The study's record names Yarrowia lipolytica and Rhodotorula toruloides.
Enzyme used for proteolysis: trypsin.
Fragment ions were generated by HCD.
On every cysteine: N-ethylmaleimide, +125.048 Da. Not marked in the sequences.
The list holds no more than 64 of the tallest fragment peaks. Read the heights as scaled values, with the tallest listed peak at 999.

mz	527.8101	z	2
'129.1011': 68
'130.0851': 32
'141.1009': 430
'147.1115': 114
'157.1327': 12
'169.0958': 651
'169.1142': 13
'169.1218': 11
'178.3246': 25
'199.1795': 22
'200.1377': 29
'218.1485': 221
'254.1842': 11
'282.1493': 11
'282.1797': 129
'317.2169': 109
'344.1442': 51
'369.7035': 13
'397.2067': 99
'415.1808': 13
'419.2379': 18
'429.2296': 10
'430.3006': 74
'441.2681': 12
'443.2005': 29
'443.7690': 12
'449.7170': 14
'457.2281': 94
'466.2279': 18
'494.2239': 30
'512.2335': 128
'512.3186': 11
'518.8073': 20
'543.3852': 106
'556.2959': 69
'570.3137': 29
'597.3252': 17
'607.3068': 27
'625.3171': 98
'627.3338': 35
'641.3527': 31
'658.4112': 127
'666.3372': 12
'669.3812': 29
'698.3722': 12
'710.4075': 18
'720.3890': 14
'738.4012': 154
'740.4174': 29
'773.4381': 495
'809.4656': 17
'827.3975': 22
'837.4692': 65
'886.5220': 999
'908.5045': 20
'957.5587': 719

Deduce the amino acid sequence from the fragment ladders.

The 2+ precursor at m/z 527.8101 corresponds to a neutral mass of 1053.606 Da.

y ladder, read from the C-terminal end, beginning with water plus a proton (19.018):
y1 147.1115: +128.0937 = K
y2 218.1485: +71.0370 = A
y3 317.2169: +99.0684 = V
y4 430.3006: +113.0837 = L/I
y5 543.3852: +113.0846 = L/I
y6 658.4112: +115.0260 = D
y7 773.4381: +115.0269 = D
y8 886.5220: +113.0839 = L/I
y9 957.5587: +71.0367 = A
Subtracting the last y ion from MH+: 97.05 = P

Series: b; read from: N-terminus; start: a proton (1.007):
b2 169.0958: +168.0885 = possibly A + P (order not shown)
b3 282.1797: +113.0839 = L/I
b4 397.2067: +115.0270 = D
b5 512.2335: +115.0268 = D
b6 625.3171: +113.0836 = L/I
b7 738.4012: +113.0841 = L/I
b8 837.4692: +99.0680 = V
b9 908.5045: +71.0353 = A
Last b ion to whole peptide (MH+, less water): 128.10 = K

Result: PAIDDILVAK, 1053.607 Da (calculated). Note that the steps do not separate L from I.

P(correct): 99%
Fragment matches:
- 147.11: y(1) +K
- 218.15: y(2) +A
- 317.22: y(3) +V
- 430.30: y(4) +L
- 543.39: y(5) +I
- 658.41: y(6) +D
- 773.44: y(7) +D
- 886.52: y(8) +I
- 443.77: y(8)^2
- 957.56: y(9) +A
- 169.10: b(2) +PA
- 282.18: b(3) +I
- 397.21: b(4) +D
- 512.23: b(5) +D
- 625.32: b(6) +I
- 738.40: b(7) +L
- 837.47: b(8) +V
- 908.50: b(9) +A
- 129.10: y(1)-H2O
- 130.09: y(1)-NH3
- 200.14: y(2)-H2O
- 494.22: b(5)-H2O
- 607.31: b(6)-H2O
- 720.39: b(7)-H2O
- 141.10: a(2)
- 254.18: a(3)
- 597.33: a(6)
- 710.41: a(7)
- 518.81: prec-H2O^2
- 344.14: internal IDD
- 415.18: internal AIDD
- 441.27: internal DILV
- 457.23: internal IDDI